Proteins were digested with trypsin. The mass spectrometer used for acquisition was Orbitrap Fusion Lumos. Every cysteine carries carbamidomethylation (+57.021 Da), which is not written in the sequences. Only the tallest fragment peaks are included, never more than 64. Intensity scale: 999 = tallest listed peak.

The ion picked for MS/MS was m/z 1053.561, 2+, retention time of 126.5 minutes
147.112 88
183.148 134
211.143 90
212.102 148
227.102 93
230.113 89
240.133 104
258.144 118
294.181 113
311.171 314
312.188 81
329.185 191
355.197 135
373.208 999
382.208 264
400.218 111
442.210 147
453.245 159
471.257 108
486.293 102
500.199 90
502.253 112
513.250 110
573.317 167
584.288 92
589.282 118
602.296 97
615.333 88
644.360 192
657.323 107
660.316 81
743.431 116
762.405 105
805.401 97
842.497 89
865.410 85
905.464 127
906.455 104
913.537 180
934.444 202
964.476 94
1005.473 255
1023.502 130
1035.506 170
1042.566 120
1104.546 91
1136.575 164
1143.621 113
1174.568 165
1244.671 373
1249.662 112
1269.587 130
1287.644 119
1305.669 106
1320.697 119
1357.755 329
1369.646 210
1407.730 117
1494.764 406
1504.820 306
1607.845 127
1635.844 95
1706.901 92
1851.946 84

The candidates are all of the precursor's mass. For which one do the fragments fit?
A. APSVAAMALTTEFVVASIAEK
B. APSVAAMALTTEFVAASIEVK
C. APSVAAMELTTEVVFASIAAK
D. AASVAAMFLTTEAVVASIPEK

D.

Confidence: confident
Annotation: 373.208 y3+, 1244.671 y12+, 1357.755 y13+, 311.171 b4-H2O+, 1504.820 y14+, 382.208 b5-H2O+, 644.360 y6+, 329.185 b4+, 913.537 y9+, 573.317 y5+, 453.245 b6-H2O+, 212.102 b3-H2O+, 355.197 y3-H2O+, 183.148 int. IP-CO, 1042.566 y10+, 258.144 y2-H2O+, 743.431 y7+, 1143.621 y11+, 400.218 b5+, 471.257 b6+, 486.293 y4+, 602.296 b7+, 1635.844 y15+, 227.102 int. PE, 1706.901 y16+, 584.288 b7-H2O+, 211.143 int. IP, 842.497 y8+, 230.113 b3+, 147.112 y1+